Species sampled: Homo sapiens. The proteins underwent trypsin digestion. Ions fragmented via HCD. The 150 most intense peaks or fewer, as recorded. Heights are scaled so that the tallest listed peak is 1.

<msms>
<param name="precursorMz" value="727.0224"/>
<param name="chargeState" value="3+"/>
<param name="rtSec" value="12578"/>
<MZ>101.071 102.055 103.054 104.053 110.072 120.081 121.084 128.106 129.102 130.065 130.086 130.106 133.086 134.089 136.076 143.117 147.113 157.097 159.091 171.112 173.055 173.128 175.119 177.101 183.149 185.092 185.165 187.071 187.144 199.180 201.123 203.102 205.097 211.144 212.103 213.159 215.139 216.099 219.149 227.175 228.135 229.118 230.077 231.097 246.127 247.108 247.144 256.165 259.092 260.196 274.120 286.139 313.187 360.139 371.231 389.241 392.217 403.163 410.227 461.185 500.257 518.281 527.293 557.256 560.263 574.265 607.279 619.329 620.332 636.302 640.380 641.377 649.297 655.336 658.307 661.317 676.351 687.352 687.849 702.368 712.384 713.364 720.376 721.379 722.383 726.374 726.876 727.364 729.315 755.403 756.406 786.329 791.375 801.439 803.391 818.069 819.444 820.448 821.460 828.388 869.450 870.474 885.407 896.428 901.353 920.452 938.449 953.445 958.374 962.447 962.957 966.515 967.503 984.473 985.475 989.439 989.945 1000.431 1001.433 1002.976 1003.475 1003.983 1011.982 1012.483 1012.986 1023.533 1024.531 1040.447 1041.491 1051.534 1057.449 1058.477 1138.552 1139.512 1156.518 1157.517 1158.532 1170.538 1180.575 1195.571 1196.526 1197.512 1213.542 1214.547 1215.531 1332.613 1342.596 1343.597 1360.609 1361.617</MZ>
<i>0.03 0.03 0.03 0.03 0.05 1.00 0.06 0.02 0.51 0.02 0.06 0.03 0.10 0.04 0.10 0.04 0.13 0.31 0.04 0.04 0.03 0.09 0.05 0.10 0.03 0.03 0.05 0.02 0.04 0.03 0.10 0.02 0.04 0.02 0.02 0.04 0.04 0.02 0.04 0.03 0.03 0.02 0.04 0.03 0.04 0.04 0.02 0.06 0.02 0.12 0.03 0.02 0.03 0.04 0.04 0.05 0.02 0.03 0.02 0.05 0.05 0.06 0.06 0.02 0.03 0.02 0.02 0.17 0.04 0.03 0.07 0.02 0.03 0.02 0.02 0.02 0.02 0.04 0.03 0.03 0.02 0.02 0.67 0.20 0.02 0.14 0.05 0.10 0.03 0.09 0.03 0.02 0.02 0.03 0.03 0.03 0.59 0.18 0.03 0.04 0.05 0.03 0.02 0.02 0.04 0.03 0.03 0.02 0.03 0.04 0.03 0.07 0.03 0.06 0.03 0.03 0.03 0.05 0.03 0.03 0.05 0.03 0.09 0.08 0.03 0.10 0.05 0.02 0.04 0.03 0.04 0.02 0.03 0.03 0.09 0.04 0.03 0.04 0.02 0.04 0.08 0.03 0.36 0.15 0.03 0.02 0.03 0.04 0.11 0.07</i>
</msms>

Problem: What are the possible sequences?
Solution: (+43.01)-IVDRIDNDGDGFVTTEELK
P(correct): 0.99
Alternative assignments: none found

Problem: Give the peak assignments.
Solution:
120.08	imm(F)
720.38	y(6)
819.44	y(7)
129.10	a(1)
1213.54	b(11)
157.10	b(1)
721.38	y(6) isotope
820.45	y(7) isotope
619.33	y(5)
1214.55	b(11) isotope
147.11	y(1)
260.20	y(2)
1360.61	b(12)
201.12	int VT
1023.53	y(9)
177.10	int GF-CO
1156.52	b(10)
755.40	b(6)
1011.98	y(18)++
173.13	int VT-CO
1012.48	y(18)++ isotope
1196.53	b(11)-NH3
640.38	b(5)
966.52	y(8)
1361.62	b(12) isotope
518.28	y(4)
984.47	b(8)
527.29	b(4)
130.09	y(1)-NH3
121.08	imm(F) isotope
256.17	b(2)
1024.53	y(9) isotope
869.45	b(7)
461.19	int TTEE
1003.48	y(18)-NH3++
389.24	y(3)
219.15	int FV-CO
205.10	int GF
962.45	y(17)++
230.08	int DN
1157.52	b(10) isotope
1195.57	y(11)
620.33	y(5) isotope
371.23	y(3)-H2O
1041.49	b(9)
1343.60	b(12)-H2O isotope
360.14	int TEE
185.09	int TT-H2O
102.06	imm(E)
173.06	int DG
1138.55	y(10)
1012.99	y(18)++ 2nd isotope
962.96	y(17)++ isotope
1002.98	y(18)-H2O++
1003.98	y(18)-NH3++ isotope
1342.60	b(12)-H2O
801.44	y(7)-H2O
756.41	b(6) isotope
702.37	y(6)-H2O
985.48	b(8) isotope
130.11	a(1) isotope
231.10	int TE
607.28	b(11)++
203.10	int TT
896.43	y(16)-NH3++
410.23	y(7)++
722.38	y(6) 2nd isotope
1332.61	a(12)
229.12	int ID
953.45	y(17)-H2O++
247.14	int FV
259.09	int EE

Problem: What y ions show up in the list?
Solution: y1, y2, y3, y4, y5, y6, y7, y8, y9, y10, y11, y17 and y18.